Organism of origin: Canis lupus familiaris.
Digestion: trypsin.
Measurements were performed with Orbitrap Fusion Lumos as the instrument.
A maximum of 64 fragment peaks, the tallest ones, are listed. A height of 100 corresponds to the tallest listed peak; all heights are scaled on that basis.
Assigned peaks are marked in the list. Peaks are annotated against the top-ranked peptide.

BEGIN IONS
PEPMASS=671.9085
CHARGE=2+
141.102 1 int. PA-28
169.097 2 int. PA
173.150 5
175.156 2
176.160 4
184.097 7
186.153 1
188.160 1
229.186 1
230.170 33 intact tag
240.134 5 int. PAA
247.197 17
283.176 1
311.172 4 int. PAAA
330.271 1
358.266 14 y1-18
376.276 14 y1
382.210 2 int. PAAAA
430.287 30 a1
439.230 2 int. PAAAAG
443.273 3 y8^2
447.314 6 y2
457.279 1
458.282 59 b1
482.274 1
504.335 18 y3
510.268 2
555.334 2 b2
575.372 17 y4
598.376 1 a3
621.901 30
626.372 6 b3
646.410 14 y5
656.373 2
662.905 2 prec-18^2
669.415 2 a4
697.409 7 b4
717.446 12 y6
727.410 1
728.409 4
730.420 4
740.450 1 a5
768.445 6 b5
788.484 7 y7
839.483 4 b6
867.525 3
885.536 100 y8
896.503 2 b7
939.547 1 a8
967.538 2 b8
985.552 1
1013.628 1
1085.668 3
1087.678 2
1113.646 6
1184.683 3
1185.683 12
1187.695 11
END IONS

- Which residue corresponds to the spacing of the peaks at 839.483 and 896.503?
  The interval measures 57.020 and matches glycine (G), residue mass 57.021.

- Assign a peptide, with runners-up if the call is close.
  [+229.1629]-K[+100.0160]PAAAAGAK[+229.1629]
Probability correct: 90%
Other possibilities: none in contention

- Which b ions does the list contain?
  b1, b2, b3, b4, b5, b6, b7 and b8.

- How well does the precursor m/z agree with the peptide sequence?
  From the calculated m/z, 671.9084, an error of +0.2 ppm follows.

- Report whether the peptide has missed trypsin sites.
  No site was missed.

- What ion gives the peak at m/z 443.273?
  The identity of the m/z 443.273 peak is y8^2: the last 8 residues (PAAAAGAK), charge 2+.